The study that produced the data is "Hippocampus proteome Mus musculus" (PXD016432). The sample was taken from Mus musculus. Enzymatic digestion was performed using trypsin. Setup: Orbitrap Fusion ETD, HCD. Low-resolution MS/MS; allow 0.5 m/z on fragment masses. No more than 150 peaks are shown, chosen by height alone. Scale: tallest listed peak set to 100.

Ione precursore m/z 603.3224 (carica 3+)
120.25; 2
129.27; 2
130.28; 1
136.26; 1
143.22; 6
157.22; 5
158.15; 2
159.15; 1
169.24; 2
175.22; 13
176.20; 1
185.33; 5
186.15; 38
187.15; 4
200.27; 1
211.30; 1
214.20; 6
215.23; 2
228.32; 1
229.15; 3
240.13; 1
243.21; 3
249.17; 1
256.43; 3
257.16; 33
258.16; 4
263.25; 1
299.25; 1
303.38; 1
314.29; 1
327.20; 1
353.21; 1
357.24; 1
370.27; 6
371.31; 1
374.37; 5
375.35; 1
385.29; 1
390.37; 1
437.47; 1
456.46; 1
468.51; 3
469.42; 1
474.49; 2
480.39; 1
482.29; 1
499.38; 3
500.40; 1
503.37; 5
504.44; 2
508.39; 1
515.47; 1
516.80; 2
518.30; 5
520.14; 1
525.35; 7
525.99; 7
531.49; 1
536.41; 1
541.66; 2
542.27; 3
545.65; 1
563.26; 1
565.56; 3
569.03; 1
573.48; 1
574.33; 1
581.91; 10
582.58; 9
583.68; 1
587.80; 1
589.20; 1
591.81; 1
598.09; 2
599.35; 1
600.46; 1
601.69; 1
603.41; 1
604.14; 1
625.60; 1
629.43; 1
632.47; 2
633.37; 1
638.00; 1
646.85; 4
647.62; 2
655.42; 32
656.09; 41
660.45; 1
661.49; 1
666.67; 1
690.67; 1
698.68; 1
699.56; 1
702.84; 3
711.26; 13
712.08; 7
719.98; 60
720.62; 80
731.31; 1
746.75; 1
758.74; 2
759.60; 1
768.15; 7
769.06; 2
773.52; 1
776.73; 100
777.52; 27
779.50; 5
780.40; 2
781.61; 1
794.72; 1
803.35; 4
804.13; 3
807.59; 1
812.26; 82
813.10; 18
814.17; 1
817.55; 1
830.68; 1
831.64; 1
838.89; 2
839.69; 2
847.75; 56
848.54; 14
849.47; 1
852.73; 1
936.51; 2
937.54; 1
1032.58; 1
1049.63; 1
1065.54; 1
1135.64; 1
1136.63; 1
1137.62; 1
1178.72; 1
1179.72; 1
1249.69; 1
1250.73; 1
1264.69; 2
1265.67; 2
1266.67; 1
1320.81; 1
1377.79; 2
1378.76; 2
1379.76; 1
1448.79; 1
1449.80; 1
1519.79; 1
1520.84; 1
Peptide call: [+43.0058]-AAALEFLNRFEEAKR, probable, 85%
Mods: carbamylation on the N-terminus | Molecular formula: C80H126N24O24 | Calculated mass: 1806.9377 Da | Error: +4.2 ppm | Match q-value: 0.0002 | Protein match: Stress-induced-phosphoprotein 1 (Stip1, Q60864) | Protein positions: 79-93 | Species: Mus musculus | Order not fixed by the main ion series: A13-K14
Peak identities:
157.22  y(1)-H2O
175.22  y(1)
186.15  b(2)
229.15  a(3)
257.16  b(3)
370.27  b(4)
371.31  b(4) M+1
374.37  y(3)
375.35  y(3) M+1
468.51  y(7)++
499.38  b(5)
500.40  b(5) M+1
503.37  y(4)
504.44  y(4) M+1
525.35  y(8)++
581.91  y(9)++
632.47  y(5)
633.37  y(5) M+1
655.42  y(10)++
711.26  y(11)-H2O++ or y(11)-NH3++
719.98  y(11)++
776.73  y(12)++
779.50  y(6)
780.40  y(6) M+1
812.26  y(13)++
847.75  y(14)++